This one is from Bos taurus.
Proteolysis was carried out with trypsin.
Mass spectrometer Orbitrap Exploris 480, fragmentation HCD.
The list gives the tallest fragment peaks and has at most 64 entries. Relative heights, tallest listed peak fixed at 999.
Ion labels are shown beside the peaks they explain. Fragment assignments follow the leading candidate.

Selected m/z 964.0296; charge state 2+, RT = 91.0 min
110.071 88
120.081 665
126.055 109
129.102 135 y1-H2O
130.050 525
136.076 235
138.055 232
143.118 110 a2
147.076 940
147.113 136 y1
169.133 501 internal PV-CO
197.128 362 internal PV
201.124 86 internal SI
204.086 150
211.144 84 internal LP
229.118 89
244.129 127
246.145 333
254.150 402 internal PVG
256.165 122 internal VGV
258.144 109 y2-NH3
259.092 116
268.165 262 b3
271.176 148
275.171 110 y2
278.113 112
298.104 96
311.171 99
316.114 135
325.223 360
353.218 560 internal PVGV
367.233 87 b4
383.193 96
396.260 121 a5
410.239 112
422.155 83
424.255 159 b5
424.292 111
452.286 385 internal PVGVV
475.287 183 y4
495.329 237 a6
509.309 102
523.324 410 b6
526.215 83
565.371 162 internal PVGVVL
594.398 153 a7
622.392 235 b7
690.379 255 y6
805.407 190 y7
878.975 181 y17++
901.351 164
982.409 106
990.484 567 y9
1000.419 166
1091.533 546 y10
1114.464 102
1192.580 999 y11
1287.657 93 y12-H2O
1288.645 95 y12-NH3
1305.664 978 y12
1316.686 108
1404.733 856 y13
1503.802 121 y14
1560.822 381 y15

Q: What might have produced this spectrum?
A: GLPVGVVLTTGQDSQSIQK (prob. 0.99)

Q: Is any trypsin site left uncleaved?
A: None were missed.

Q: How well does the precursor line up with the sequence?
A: Error +1.3 ppm vs. calculated m/z 964.0284.

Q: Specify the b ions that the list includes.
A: b3, b4, b5, b6 and b7.

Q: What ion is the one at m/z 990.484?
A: For m/z 990.484, the assignment is y9: the last 9 residues (GQDSQSIQK), charge 1+.